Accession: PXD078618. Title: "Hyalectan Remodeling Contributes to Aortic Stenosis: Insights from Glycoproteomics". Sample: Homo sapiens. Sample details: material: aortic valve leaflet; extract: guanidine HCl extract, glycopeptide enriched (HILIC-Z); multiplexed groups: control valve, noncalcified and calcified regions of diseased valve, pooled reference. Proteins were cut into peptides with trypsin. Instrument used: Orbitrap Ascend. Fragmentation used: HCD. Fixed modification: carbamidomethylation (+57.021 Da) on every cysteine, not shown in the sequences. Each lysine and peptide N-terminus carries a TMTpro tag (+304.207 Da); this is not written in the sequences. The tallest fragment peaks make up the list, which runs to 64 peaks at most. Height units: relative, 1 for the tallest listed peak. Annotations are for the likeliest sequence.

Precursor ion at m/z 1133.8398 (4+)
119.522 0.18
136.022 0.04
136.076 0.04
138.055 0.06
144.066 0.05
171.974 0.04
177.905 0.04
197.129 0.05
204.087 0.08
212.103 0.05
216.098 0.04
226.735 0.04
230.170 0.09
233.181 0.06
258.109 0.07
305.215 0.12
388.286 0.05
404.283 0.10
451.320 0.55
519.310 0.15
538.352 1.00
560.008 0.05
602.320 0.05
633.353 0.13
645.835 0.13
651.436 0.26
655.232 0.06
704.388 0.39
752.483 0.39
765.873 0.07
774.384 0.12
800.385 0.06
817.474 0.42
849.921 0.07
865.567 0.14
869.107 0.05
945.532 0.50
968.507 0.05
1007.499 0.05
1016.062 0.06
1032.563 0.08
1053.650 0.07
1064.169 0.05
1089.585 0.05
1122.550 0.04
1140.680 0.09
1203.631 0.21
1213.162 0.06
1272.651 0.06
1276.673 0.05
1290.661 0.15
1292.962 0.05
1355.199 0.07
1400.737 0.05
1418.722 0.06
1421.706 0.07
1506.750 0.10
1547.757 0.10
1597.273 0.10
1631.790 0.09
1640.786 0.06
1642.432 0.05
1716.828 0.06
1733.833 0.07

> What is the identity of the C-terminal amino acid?
The residue is lysine (K).

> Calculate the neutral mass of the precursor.
Subtract 1.00728 from the m/z and multiply the result by 4: 4531.330 Da.

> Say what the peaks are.
y1 +K = 451.32; y2 +S = 538.35; y3 +L = 651.44; y4 +T = 752.48; y5 +L = 865.57; y7 +ST = 1053.65; y8 +S = 1140.68; b1 +V = 404.28; b2 +D = 519.31; b3 +N = 633.35; b4 +A = 704.39; b5 +L = 817.47; b6 +Q = 945.53; b7 +S = 1032.56; b8 +G = 1089.59; b9 +N = 1203.63; b10 +S = 1290.66; b11 +Q = 1418.72; b12 +E = 1547.76; y18-NH3²⁺ = 1276.67; b10-H2O = 1272.65; b14-NH3 = 1716.83; b25-NH3²⁺ = 1631.79; internal QS = 216.10; internal QE = 258.11; imm(Y) = 136.08; intact tag = 305.22

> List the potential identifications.
#1 VDNALQSGNSQESVTEQDSKDSTYSLSSTLTLSK, 99%